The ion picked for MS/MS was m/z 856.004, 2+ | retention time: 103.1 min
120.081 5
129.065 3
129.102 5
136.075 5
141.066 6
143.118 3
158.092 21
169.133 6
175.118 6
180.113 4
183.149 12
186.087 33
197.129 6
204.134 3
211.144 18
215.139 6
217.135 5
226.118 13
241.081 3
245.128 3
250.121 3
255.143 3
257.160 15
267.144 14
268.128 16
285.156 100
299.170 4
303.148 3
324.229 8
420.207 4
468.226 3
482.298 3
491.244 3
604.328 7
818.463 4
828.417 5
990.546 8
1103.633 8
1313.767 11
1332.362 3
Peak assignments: 129.102 y1-18, 158.092 a2, 183.149 internal LP-28, 186.087 b2, 197.129 internal IT-18, 204.134 y2, 211.144 internal LP, 215.139 internal IT, 257.160 a3, 267.144 b3-18, 268.128 b3-17, 285.156 b3, 324.229 internal LPI, 420.207 y4, 491.244 y5, 604.328 y6, 818.463 y8, 990.546 y10, 1103.633 y11, 1313.767 y13
First choice: NAVLPIITATLLASEGK
Probability: 0.99
Chemical formula: C77H135N19O24
Calculated mass: 1709.9927 Da
Share of listed intensity explained: 77%
Backbone bonds with an ion: 10 of 16
Order not fixed by the main ion series: N1-A2, P5-I6, T8-A9, T10-L11, S14-E15, G16-K17

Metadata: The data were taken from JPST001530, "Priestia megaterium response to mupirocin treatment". Origin (species): Priestia megaterium NBRC 15308 = ATCC 14581. Sample details: strain: NBRC 15308 (ATCC 14581). Proteolysis: trypsin. The peptides were measured on Q Exactive.